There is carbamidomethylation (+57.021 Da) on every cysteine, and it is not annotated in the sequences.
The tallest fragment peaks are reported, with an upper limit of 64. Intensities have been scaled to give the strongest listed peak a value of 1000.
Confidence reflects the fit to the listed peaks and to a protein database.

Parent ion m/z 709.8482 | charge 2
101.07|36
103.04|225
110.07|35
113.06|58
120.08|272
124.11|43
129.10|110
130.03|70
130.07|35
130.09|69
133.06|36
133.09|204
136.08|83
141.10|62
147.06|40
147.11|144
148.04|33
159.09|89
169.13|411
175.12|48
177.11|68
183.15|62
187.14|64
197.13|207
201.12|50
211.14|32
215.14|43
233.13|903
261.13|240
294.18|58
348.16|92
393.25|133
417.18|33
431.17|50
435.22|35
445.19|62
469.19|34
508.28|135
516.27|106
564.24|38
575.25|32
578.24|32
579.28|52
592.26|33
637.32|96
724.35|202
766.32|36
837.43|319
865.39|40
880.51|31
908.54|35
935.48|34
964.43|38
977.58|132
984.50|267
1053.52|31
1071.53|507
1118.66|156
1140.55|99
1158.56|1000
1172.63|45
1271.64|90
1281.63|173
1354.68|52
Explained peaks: y(1) = 147.11, y(2) = 294.18, y(3) = 393.25, y(4) = 508.28, y(5) = 637.32, y(6) = 724.35, y(7) = 837.43, y(8) = 984.50, y(9) = 1071.53, y(10) = 1158.56, y(11) = 1271.64, b(2) = 261.13, b(3) = 348.16, y(1)-H2O = 129.10, y(1)-NH3 = 130.09, y(9)-H2O = 1053.52, y(10)-H2O = 1140.55, b(2)-CH4SO = 197.13, b(4)-H2O = 417.18, b(5)-H2O = 564.24, a(2) = 233.13, int. LS = 201.12, int. SEDV = 431.17, int. LSSF = 435.22, int. LSED = 445.19, immonium F = 120.08
Putative IDs: {"M[+15.9949]LSSFLSEDVFK": 0.99}
Modifications: oxidation on M1
Calculated mass: 1417.6799 Da
Mass error: +1.4 ppm
Backbone bonds with an ion: 11 of 11
Species: Homo sapiens
Precursor neutral mass: 1417.682 Da
Order not shown by the fragments: none

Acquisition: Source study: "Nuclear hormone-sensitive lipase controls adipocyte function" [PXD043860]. The sample analysed here came from Homo sapiens. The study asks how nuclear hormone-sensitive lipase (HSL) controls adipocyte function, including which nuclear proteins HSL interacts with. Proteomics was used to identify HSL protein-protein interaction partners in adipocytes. Digestion was done with trypsin. Measured on Q Exactive. Fragment m/z values are singly charged equivalents where a charge could be assigned, and as recorded otherwise.